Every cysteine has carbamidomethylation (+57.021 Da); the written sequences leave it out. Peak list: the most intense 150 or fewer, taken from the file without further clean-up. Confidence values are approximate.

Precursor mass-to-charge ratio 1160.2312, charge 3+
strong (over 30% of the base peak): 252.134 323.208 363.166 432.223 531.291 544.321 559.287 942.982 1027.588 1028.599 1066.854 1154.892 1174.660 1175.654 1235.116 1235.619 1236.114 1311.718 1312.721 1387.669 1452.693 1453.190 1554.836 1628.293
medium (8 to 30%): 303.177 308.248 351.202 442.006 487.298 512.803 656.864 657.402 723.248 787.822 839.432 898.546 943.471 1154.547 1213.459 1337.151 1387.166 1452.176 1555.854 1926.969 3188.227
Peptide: QPGPPVMTSDPNMLSNEEATAHFEQILGLAQR
Match probability: 0.90
Mods: none
Mass error: +1.7 ppm
Intensity explained: 53%
Backbone bonds with an ion: 12 of 31
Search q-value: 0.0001
Taxon: Sparus aurata
Stretches of unproven order: Q1-V6, M7-D10, P11-S15, N16-E18, A19-A21, Q25-I26, L29-A30, Q31-R32
Marked peaks: y2 +QR at 303.177, y4 +LA at 487.298, y5 +G at 544.321, y6 +L at 657.402, y8 +QI at 898.546, y9 +E at 1027.588, y10 +F at 1174.660, y11 +H at 1311.718, y14 +ATA at 1554.836, y17 +NEE at 1926.969, y22++ at 1235.116, y26++ at 1452.176, b4-NH3 at 363.166, b6-NH3 at 559.287, p-NH3+++ at 1154.547, internal-PGP at 252.134, internal-GPPV at 351.202, y9 isotope at 1028.599, p-NH3+++ isotope at 1154.892, y10 isotope at 1175.654, y22++ isotope at 1235.619, y22++ 2nd isotope at 1236.114, y11 isotope at 1312.721

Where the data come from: Organism: Sparus aurata. Conditions of this sample: material: skin mucus; treatment: hypoxia. Digestion protease: trypsin. Analysis was carried out on Q Exactive.